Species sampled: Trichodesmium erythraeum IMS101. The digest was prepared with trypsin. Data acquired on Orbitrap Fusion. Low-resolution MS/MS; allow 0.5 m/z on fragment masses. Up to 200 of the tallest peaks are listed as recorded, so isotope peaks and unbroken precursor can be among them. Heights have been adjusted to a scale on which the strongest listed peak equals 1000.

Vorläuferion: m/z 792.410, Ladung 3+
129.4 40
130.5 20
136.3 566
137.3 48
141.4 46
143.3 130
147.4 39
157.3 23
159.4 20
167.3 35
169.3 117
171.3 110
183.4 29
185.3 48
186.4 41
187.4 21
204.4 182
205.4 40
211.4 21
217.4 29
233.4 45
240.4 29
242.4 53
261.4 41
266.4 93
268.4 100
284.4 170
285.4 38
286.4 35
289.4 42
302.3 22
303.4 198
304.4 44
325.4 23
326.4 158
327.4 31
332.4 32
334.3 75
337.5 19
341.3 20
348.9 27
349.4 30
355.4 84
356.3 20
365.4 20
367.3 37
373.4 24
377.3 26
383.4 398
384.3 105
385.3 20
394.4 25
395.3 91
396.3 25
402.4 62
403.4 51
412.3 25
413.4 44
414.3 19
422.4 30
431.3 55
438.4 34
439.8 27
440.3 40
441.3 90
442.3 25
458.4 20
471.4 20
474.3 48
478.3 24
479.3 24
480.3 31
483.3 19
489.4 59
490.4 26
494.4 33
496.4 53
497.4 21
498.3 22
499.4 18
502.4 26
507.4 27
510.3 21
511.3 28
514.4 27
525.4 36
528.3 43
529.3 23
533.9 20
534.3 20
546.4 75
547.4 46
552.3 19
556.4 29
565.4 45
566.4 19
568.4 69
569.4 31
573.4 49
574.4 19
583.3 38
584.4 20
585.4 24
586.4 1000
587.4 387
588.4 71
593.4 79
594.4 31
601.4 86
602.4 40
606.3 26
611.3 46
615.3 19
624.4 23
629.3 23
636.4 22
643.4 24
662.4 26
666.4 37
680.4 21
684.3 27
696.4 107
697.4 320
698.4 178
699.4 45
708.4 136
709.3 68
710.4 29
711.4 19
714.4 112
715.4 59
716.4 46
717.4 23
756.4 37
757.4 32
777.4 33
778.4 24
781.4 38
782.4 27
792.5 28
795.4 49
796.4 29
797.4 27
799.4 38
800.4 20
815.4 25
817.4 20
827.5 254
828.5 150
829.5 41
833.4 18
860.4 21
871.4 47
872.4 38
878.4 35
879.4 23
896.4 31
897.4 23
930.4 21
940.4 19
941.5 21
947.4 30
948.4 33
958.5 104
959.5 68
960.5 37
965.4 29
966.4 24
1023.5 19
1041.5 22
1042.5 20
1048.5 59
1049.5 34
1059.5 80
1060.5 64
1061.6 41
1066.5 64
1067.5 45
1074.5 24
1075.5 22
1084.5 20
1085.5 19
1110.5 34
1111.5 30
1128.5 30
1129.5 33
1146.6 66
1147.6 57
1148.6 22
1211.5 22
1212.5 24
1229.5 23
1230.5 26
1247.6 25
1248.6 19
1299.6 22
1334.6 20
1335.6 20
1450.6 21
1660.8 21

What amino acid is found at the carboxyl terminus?
Lysine, i.e. K.

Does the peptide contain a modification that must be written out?
No, none.

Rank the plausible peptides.
1) GIYPAVDPLDSTSTMLQPSVVGK, 0.99

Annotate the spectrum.
586.4 y6; 136.3 imm Y; 587.4 y6 iso1; 697.4 y7-NH3; 827.5 y8; 303.4 y3; 204.4 y2; 828.5 y8 iso1; 714.4 y7; 171.3 b2; 696.4 y7-H2O; 958.5 y9; 601.4 b6; 334.3 b3; 568.4 y6-H2O; 959.5 y9 iso1; 402.4 y4; 489.4 y5; 715.4 y7 iso1; 431.3 b4; 795.4 b8-H2O; 602.4 b6 iso1; 583.3 b6-H2O; 796.4 b8-H2O iso1; 502.4 b5; 490.4 y5 iso1

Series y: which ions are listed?
y2, y3, y4, y5, y6, y7, y8 and y9.

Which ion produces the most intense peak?
The peak at m/z 586.4 is y6: the last 6 residues (PSVVGK), charge 1+.